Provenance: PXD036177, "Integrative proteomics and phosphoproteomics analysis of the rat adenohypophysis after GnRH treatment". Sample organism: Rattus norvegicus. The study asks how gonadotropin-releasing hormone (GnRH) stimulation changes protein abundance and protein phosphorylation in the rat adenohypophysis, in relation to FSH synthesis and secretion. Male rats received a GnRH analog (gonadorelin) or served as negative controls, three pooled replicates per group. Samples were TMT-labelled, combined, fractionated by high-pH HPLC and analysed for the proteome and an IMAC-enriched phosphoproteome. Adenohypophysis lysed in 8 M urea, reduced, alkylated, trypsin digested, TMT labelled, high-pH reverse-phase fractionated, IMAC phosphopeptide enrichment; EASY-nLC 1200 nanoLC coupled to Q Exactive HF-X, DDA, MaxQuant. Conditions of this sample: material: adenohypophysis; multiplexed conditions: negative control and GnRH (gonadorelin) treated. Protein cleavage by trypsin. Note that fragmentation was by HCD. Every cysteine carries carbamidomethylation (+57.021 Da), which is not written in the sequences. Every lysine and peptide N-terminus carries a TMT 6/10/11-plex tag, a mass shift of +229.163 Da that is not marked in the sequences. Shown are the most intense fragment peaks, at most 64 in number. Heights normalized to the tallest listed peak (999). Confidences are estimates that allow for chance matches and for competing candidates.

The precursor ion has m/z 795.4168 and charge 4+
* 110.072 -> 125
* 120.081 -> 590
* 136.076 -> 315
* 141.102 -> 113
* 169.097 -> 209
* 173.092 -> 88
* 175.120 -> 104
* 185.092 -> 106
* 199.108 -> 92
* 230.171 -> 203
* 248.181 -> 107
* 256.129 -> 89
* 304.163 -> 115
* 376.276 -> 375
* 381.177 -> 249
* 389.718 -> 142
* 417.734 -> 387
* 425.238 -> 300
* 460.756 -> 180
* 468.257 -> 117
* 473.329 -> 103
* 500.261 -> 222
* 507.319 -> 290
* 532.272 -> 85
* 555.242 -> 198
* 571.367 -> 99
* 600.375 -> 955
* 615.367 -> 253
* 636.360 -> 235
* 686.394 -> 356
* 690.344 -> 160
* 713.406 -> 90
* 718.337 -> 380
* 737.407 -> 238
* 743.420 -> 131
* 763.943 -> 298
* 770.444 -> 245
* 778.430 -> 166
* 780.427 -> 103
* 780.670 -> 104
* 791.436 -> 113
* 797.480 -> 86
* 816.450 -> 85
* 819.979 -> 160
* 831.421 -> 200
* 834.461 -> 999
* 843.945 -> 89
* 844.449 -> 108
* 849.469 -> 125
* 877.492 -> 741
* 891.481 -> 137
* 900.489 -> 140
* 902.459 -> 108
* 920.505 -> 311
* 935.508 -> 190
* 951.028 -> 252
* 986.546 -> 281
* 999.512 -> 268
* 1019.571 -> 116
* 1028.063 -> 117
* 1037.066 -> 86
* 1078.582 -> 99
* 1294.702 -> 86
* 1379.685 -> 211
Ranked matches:
* LSGQYAAVFGAPGHTLPPGEPALGEVEER, 99%
Modifications: only the fixed ones | Monoisotopic mass: 3177.6298 Da | Matched intensity: 35% | Backbone bonds with an ion: 15 of 28 | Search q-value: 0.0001 | Order taken from the database: L1-Q4, F9-A11, P12-T15, P17-E20, G24-E25, V26-E27
Explained peaks:
mz,ion
175.120,y1
304.163,y2
532.272,y4
718.337,y6
831.421,y7
902.459,y8
999.512,y9
500.261,y9 2+
1379.685,y13
690.344,y13 2+
615.367,b4
778.430,b5
849.469,b6
920.505,b7
1019.571,b8
1294.702,b11
843.945,b15 2+
900.489,b16 2+
891.481,b16-H2O 2+
381.177,int. PPGE
110.072,Imm-H
120.081,Imm-F
136.076,Imm-Y
230.171,tag ion
844.449,b15 2+ isotope